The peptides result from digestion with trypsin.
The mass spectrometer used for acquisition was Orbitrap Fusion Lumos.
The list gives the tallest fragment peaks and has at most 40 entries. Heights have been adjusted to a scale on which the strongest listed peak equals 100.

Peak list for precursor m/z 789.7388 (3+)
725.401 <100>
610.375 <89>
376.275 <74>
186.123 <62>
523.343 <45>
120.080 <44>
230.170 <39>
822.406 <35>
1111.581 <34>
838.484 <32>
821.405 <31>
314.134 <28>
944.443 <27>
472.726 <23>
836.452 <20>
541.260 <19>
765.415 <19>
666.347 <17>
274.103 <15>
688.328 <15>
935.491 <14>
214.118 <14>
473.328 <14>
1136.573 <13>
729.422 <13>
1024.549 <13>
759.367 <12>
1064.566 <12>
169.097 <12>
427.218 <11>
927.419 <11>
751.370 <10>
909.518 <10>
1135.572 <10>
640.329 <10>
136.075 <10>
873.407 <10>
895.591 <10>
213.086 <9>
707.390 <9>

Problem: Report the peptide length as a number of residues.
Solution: Its length is 20 residues.

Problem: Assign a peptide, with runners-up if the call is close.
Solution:
#1 NVPTDINFANAVSDALDSFK[TMT6plex]	99%

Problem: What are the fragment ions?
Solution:
* 120.080 = F immonium
* 186.123 = a2
* 214.118 = b2
* 230.170 = tag ion
* 274.103 = internal SDA
* 314.134 = internal PTD
* 376.275 = y1
* 427.218 = internal PTDI
* 523.343 = y2
* 541.260 = internal PTDIN
* 610.375 = y3
* 640.329 = b6
* 688.328 = internal PTDINF
* 707.390 = y4-H2O
* 725.401 = y4
* 838.484 = y5
* 909.518 = y6
* 1024.549 = y7
* 1111.581 = y8

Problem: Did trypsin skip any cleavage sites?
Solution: No.

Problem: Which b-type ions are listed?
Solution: b2 and b6.

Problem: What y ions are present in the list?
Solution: y1, y2, y3, y4, y5, y6, y7 and y8.

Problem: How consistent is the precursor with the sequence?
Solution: Computed m/z 789.7392, giving -0.5 ppm error.